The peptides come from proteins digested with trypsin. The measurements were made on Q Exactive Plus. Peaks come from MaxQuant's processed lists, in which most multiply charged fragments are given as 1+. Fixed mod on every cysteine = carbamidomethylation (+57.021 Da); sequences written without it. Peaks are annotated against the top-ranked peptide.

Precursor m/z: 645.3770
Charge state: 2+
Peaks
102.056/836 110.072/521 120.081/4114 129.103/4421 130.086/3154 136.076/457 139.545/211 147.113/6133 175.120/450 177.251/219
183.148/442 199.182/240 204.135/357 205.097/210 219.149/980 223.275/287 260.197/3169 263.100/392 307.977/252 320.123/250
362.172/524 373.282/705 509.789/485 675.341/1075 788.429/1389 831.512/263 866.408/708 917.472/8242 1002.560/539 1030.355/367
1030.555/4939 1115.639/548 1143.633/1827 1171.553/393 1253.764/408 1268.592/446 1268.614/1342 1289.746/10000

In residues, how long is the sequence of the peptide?
A total of 10 residues.

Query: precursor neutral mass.
That works out to 1288.739 Da: (m/z − 1.00728) × 2.

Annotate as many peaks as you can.
y1 at 147.11, y2 at 260.20, y3 at 373.28, b5 at 675.34, b6 at 788.43, b7 at 917.47, b8 at 1030.56, b9 at 1143.63, y1-H2O at 129.10, y1-NH3 at 130.09, y9-H2O at 1115.64, a8 at 1002.56, prec at 1289.75, Imm-E at 102.06, Imm-F at 120.08

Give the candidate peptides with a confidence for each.
RLEEFLELLK (near certain)

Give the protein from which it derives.
Biotin-[acetyl-CoA-carboxylase] ligase (birA, A0A060HGX3), residues 12 to 21.

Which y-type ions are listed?
y1, y2 and y3.

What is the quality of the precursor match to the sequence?
m/z (calc) = 645.3768; error = +0.3 ppm.